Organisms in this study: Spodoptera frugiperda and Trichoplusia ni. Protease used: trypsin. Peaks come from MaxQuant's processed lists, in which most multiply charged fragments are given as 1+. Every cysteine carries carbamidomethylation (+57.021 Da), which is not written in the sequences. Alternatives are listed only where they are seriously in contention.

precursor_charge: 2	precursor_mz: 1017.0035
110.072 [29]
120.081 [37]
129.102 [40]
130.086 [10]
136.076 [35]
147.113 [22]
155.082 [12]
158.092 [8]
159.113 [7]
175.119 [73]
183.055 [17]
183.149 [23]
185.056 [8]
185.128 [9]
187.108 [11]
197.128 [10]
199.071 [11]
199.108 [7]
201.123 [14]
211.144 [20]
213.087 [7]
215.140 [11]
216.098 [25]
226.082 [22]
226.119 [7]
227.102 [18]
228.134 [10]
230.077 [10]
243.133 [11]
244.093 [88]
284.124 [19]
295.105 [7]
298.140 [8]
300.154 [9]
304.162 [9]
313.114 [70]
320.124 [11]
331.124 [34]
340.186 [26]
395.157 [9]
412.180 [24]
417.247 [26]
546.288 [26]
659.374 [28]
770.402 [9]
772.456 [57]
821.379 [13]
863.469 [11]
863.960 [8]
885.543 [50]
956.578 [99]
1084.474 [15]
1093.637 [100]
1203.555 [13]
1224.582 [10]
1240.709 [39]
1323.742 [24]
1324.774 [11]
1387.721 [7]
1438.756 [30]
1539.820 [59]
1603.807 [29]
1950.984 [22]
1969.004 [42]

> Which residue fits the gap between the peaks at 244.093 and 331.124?
With a residue mass of 87.032, serine (S) matches the gap of 87.031.

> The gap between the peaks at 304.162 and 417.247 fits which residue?
The interval measures 113.085 and matches leucine or isoleucine (L/I), residue mass 113.084.

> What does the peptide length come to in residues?
Number of residues: 17.

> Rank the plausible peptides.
{"NESVTDM[Oxidation]FHAILLEIER": "99%"}

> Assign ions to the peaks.
1093.637: y9
956.578: y8
244.093: b2
175.119: y1
313.114: b3-H2O
1539.820: y13-CH4SO
772.456: y6
885.543: y7
1240.709: y10
120.081: immonium F
331.124: b3
110.072: immonium H
1603.807: y13
659.374: y5
417.247: y3
546.288: y4
216.098: a2
412.180: b4-H2O
1323.742: y11-CH4SO
226.082: b2-H2O
1084.474: b10-CH4SO
201.123: VT internal
187.108: SV internal
215.140: LE-CO internal
243.133: LE internal
304.162: y2
185.128: AI internal
158.092: y1-NH3
159.113: SV-CO internal

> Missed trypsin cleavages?
There are none.

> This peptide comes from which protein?
GTP-binding protein Rheb homolog (LOC118282196, A0A2H1VC43, Spodoptera frugiperda), residues 152 to 168.

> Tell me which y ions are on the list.
y1, y2, y3, y4, y5, y6, y7, y8, y9, y10 and y13.